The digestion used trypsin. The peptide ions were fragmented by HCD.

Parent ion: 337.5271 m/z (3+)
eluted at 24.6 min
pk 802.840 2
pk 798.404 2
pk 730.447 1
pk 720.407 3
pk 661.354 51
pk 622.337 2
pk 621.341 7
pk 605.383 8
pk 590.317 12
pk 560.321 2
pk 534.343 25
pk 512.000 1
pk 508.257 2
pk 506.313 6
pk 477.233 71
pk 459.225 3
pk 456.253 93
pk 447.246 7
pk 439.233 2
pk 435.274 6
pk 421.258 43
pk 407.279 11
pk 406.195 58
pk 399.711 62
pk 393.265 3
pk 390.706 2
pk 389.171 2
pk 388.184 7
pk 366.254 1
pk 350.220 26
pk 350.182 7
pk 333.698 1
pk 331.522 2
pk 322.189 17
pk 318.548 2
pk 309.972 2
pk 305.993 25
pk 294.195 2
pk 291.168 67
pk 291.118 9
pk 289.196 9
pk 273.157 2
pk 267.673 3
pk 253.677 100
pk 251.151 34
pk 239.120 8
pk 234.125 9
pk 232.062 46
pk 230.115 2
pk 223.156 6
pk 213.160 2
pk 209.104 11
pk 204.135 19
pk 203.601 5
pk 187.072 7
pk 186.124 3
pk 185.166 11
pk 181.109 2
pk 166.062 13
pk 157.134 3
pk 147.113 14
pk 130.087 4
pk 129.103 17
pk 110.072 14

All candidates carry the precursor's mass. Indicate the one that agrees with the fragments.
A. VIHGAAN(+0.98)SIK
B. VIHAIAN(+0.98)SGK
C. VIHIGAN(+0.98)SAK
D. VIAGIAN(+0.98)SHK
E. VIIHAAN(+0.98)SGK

Option B, VIHAIAN(+0.98)SGK.

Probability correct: 0.99
Annotation:
110.072,imm H
129.103,y1-H2O
130.087,y1-NH3
147.113,y1
181.109,internal HA-CO
185.166,a2
186.124,y2-H2O
187.072,internal AN(+0.98)
203.601,y4²⁺
204.135,y2
209.104,internal HA
213.160,b2
223.156,internal IH-CO
230.115,y5-H2O²⁺
239.120,y5²⁺
251.151,internal IH
267.673,b5²⁺
273.157,y3-H2O
291.168,y3
322.189,internal IHA
331.522,precursor-H2O³⁺
350.220,b3
388.184,y4-H2O
389.171,y4-NH3
390.706,y8-H2O²⁺
393.265,a4
399.711,y8²⁺
406.195,y4
421.258,b4
435.274,internal IHAI
447.246,y9-H2O²⁺
456.253,y9²⁺
459.225,y5-H2O
477.233,y5
534.343,b5
590.317,y6
605.383,b6
661.354,y7
720.407,b7